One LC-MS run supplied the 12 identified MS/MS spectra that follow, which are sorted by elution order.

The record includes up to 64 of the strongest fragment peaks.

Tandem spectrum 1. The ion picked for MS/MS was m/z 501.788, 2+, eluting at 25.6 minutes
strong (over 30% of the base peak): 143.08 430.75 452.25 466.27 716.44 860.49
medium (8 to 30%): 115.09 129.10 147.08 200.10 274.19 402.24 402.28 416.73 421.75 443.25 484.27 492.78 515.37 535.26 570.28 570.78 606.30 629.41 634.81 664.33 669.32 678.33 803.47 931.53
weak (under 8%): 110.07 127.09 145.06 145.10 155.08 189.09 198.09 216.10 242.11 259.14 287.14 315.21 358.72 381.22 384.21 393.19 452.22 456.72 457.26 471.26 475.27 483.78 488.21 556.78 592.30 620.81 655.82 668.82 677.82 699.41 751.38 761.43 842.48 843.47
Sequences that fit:
  AAGSSNLKRV [0.99]
Backbone bonds with an ion: 9 of 9; Protein match: Aldehyde dehydrogenase, mitochondrial (ALDH2, P05091); Measured neutral mass: 1001.561 Da
Peak labels:
115.09 a(2)
143.08 b(2)
145.06 int GS
198.09 int AGS-H2O
200.10 b(3)
216.10 int AGS
259.14 a(4)
274.19 y(2)
287.14 b(4)
315.21 y(5)^2
358.72 y(6)^2
402.24 y(7)^2
402.28 y(3)
421.75 y(8)-H2O^2
430.75 y(8)^2
443.25 b(9)^2
457.26 y(9)-H2O^2
466.27 y(9)^2
488.21 b(6)
492.78 parent-H2O^2
515.37 y(4)
629.41 y(5)
699.41 y(6)-NH3
716.44 y(6)
803.47 y(7)
842.48 y(8)-H2O
843.47 y(8)-NH3
860.49 y(8)
931.53 y(9)

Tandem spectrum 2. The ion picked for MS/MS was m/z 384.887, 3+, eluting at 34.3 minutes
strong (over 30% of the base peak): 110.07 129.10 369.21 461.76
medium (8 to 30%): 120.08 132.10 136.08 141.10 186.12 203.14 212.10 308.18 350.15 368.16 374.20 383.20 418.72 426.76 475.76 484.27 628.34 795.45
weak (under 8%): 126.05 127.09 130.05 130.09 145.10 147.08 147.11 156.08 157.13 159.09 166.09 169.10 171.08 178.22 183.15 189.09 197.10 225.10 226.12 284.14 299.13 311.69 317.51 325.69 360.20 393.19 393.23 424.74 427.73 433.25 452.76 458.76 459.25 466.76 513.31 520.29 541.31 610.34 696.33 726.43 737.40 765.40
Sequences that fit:
  GKDGRVISHAI [0.98]
Backbone bonds with an ion: 5 of 10; Protein match: Carbamoyl-phosphate synthase [ammonia], mitochondrial (CPS1, P31327); Measured neutral mass: 1151.639 Da
Peak labels:
110.07 imm H
132.10 y(1)
169.10 b(2)-NH3
171.08 b(4)-NH3^2
186.12 b(2)
203.14 y(2)
426.76 y(8)^2
466.76 b(9)-H2O^2
475.76 b(9)^2
484.27 y(9)^2
726.43 b(7)
795.45 b(8)-H2O

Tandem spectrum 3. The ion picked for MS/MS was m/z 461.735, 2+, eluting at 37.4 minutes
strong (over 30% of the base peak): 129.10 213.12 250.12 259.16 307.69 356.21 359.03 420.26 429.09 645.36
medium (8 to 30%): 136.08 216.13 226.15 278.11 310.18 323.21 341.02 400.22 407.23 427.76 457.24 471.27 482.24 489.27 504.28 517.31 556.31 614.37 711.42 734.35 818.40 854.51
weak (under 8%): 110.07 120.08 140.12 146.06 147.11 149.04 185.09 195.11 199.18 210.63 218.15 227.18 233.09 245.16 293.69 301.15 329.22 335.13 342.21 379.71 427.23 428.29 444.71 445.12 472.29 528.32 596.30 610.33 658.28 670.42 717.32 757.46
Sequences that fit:
  NYGVKGDVA [0.90]
Backbone bonds with an ion: 4 of 8; Protein match: Trifunctional enzyme subunit alpha, mitochondrial (HADHA, P40939); Measured neutral mass: 921.455 Da
Peak labels:
136.08 imm Y
250.12 a(2)
278.11 b(2)
335.13 b(3)
489.27 y(5)
645.36 y(7)
717.32 b(7)-NH3
734.35 b(7)

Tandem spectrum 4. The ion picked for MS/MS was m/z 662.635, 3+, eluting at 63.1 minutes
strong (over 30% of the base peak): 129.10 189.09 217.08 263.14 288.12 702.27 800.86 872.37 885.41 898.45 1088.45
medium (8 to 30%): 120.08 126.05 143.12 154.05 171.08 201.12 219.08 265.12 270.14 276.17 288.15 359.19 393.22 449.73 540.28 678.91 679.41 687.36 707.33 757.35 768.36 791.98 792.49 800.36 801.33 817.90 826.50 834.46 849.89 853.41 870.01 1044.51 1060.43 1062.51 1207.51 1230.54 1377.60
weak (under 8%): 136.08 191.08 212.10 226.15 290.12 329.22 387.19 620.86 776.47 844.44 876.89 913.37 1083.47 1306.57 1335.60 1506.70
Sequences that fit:
  SEAVADREDDPNFFKM(+15.99)V [0.99]
Backbone bonds with an ion: 9 of 16; Protein match: Glutamate dehydrogenase 1, mitochondrial (GLUD1, P00367); Measured neutral mass: 1984.883 Da
Peak labels:
120.08 imm F
189.09 a(2)
201.12 y(2)-CH4SO
212.10 int PN
217.08 b(2)
265.12 y(2)
276.17 int FK
288.12 b(3)
329.22 y(3)-CH4SO
359.19 a(4)
387.19 b(4)
393.22 y(3)
449.73 y(7)^2
540.28 y(4)
687.36 y(5)
707.33 y(11)^2
768.36 y(13)-CH4SO^2
800.36 y(13)^2
800.86 y(13)^2 13C
817.90 y(14)-CH4SO^2
849.89 y(14)^2
853.41 y(15)-CH4SO^2
876.89 y(15)-NH3^2
885.41 y(15)^2
898.45 y(7)
1088.45 b(10)

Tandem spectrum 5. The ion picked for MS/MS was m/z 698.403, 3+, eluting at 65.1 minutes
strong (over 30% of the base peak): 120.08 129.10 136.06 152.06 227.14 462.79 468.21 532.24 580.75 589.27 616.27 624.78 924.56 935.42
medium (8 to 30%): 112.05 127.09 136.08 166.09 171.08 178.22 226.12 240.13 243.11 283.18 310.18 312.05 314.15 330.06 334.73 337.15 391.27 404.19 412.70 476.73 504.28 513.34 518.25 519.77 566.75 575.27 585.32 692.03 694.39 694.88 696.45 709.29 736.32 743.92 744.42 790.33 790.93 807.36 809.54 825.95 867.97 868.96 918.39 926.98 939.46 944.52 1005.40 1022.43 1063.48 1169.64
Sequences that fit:
  RQLKAVLDPQGLM(+15.99)NPGKVL [0.90]
Backbone bonds with an ion: 6 of 18; Protein match: Probable D-lactate dehydrogenase, mitochondrial (LDHD, Q86WU2); Measured neutral mass: 2092.187 Da
Peak labels:
462.79 b(8)^2
513.34 y(5)
585.32 y(11)^2
696.45 b(6)
790.93 b(14)^2
809.54 b(7)
867.97 b(16)^2
924.56 b(8)
944.52 y(9)
1169.64 y(11)

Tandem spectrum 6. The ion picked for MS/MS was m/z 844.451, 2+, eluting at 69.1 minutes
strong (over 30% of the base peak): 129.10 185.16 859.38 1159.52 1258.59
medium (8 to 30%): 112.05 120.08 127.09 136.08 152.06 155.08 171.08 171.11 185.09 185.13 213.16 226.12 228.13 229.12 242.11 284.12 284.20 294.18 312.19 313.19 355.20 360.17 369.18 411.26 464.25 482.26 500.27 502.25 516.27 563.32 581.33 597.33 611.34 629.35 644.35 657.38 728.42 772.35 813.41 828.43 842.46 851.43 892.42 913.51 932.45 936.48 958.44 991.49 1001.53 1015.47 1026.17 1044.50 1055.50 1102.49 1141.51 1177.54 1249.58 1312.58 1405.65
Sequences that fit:
  LAQGEYIAPEKIENI [0.90]
Backbone bonds with an ion: 4 of 14; Measured neutral mass: 1686.887 Da
Peak labels:
136.08 imm Y
185.13 b(2)
228.13 y(2)-H2O
229.12 y(2)-NH3
313.19 b(3)
828.43 b(8)-H2O
842.46 y(7)
913.51 y(8)
1055.50 b(10)-NH3

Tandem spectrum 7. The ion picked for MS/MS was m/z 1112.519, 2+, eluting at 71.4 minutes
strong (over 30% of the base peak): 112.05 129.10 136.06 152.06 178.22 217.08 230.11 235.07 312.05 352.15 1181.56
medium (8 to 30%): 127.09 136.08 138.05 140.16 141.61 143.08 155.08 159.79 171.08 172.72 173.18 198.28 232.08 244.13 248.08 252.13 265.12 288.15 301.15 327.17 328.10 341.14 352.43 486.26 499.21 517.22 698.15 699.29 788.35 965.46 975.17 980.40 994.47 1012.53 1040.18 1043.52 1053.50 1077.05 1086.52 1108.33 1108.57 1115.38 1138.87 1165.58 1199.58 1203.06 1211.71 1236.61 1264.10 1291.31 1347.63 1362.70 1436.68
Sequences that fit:
  SETQAEAAAEALSKENLESM(+15.99)V [0.90]
Backbone bonds with an ion: 8 of 20; Protein match: Glutaminase liver isoform, mitochondrial (GLS2, Q9UI32); Measured neutral mass: 2223.023 Da
Peak labels:
217.08 b(2)
265.12 y(2)
288.15 y(3)-CH4SO
352.15 y(3)
499.21 b(5)-H2O
517.22 b(5)
699.29 b(7)-H2O
788.35 b(8)
965.46 y(8)
1165.58 y(10)
1236.61 y(11)
1347.63 y(12)-H2O
1436.68 y(13)

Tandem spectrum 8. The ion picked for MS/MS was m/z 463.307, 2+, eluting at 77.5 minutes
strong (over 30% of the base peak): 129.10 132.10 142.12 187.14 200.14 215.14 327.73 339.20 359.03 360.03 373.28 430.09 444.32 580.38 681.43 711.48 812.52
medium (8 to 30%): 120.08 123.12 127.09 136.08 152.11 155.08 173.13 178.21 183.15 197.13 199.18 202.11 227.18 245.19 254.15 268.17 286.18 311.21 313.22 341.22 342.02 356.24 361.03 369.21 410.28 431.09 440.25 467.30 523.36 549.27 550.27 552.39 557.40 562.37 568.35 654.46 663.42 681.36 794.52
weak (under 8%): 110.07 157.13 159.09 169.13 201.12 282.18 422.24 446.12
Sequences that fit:
  ITGPIAKLI [0.99]
Backbone bonds with an ion: 8 of 8; Protein match: Protein S100-A16 (S100A16, Q96FQ6); Measured neutral mass: 924.599 Da
Peak labels:
127.09 int GP-CO
132.10 y(1)
155.08 int GP
187.14 a(2)
197.13 b(2)-H2O
200.14 int AK
215.14 b(2)
227.18 y(2)-H2O
245.19 y(2)
254.15 b(3)-H2O
268.17 int GPI
282.18 int PIA
313.22 int IAK
327.73 y(6)^2
339.20 int GPIA
341.22 b(7)^2
356.24 y(7)^2
369.21 b(4)
373.28 y(3)
410.28 int PIAK
444.32 y(4)
523.36 int PIAKL
557.40 y(5)
654.46 y(6)
663.42 b(7)-H2O
681.43 b(7)
711.48 y(7)
794.52 b(8)
812.52 y(8)

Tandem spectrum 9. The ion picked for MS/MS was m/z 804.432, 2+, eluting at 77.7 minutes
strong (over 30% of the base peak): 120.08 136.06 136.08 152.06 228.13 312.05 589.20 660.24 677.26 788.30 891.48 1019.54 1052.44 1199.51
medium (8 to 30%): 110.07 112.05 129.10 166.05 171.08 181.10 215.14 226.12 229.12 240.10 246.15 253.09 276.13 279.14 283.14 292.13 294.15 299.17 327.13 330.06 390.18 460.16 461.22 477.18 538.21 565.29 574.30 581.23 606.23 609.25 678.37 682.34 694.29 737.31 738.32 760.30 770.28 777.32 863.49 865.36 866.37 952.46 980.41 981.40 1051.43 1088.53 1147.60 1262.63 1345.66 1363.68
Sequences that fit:
  FFNRIGGVQQDTIL [0.99]
Backbone bonds with an ion: 7 of 13; Protein match: Prohibitin-2 (PHB2, Q99623); Measured neutral mass: 1606.849 Da
Peak labels:
120.08 imm F
565.29 b(4)
574.30 b(10)^2
678.37 b(5)
682.34 b(12)^2
863.49 a(8)
891.48 b(8)
1019.54 b(9)
1147.60 b(10)
1262.63 b(11)
1345.66 b(12)-H2O
1363.68 b(12)

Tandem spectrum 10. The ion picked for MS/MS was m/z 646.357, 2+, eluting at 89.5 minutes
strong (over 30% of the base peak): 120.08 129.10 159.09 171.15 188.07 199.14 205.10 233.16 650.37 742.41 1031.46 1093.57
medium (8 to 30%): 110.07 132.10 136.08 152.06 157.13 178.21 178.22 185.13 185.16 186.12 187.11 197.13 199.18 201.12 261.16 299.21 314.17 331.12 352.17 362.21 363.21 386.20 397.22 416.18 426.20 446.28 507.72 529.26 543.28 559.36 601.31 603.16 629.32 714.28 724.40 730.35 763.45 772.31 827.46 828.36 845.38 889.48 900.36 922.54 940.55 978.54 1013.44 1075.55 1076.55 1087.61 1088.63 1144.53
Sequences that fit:
  VVDNTLGKLFW [0.99]
Backbone bonds with an ion: 7 of 10; Protein match: Low-density lipoprotein receptor-related protein 5 (LRP5, O75197); Measured neutral mass: 1290.699 Da
Peak labels:
120.08 imm F
159.09 imm W
171.15 a(2)
186.12 int GK
199.14 b(2)
205.10 y(1)
299.21 int LGK
314.17 b(3)
331.12 int DNT
352.17 y(2)
386.20 int NTLG
446.28 int GKLF
529.26 b(5)
650.37 y(5)
763.45 y(6)
827.46 b(8)
922.54 b(9)-H2O
940.55 b(9)
978.54 y(8)
1075.55 y(9)-H2O
1076.55 y(9)-NH3
1087.61 b(10)
1093.57 y(9)
Likely also present: FLWDEGFHQL (2+), giving y(1) 132.10, b(2) 261.16, y(3) 397.22, y(5) 601.31, y(6) 730.35, y(7) 845.38, y(8) 1031.46

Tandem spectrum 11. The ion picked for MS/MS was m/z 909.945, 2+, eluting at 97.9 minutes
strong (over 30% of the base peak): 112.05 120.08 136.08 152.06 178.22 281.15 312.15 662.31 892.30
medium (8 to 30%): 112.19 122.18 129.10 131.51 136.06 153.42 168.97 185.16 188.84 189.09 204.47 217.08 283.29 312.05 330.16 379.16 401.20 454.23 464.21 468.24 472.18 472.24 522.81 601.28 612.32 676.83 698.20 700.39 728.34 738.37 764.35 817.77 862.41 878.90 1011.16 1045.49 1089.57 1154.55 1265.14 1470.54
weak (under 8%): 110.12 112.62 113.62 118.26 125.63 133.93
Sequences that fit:
  DTLAAEYPSVTNYLYV [0.90]
Backbone bonds with an ion: 7 of 15; Protein match: Carbamoyl-phosphate synthase [ammonia], mitochondrial (CPS1, P31327); Measured neutral mass: 1817.875 Da
Peak labels:
136.08 imm Y
189.09 a(2)
217.08 b(2)
281.15 y(2)
312.15 b(3)-H2O
330.16 b(3)
379.16 int TNY
401.20 b(4)
454.23 b(5)-H2O
472.24 b(5)
601.28 b(6)
662.31 int PSVTNY
764.35 b(7)

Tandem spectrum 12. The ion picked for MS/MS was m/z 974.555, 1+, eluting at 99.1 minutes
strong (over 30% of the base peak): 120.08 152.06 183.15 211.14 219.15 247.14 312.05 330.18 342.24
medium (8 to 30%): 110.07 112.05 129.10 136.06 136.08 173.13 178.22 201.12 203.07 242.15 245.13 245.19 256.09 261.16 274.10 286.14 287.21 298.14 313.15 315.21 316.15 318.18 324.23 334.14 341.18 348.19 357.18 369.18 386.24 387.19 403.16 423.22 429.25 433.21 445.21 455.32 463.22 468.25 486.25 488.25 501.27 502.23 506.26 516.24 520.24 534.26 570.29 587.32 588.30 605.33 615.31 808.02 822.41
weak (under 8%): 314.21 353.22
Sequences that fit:
  FVADSLPLL [0.99]
Backbone bonds with an ion: 6 of 8; Protein match: E3 ubiquitin-protein ligase TRIP12 (TRIP12, Q14669); Measured neutral mass: 973.548 Da
Peak labels:
120.08 imm F
219.15 a(2)
245.19 y(2)
247.14 b(2)
256.09 int ADS-H2O
274.10 int ADS
286.14 int VAD
298.14 int DSL-H2O
316.15 int DSL
318.18 b(3)
324.23 y(3)-H2O
342.24 y(3)
387.19 int ADSL
433.21 b(4)
455.32 y(4)
502.23 b(5)-H2O
520.24 b(5)
615.31 b(6)-H2O

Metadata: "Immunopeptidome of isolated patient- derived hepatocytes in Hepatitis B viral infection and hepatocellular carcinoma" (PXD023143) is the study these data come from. Sample origin: Homo sapiens. Keep in mind that nobody digested this sample with a protease before measuring it. MS instrument: Orbitrap Fusion Lumos | fragmentation: HCD.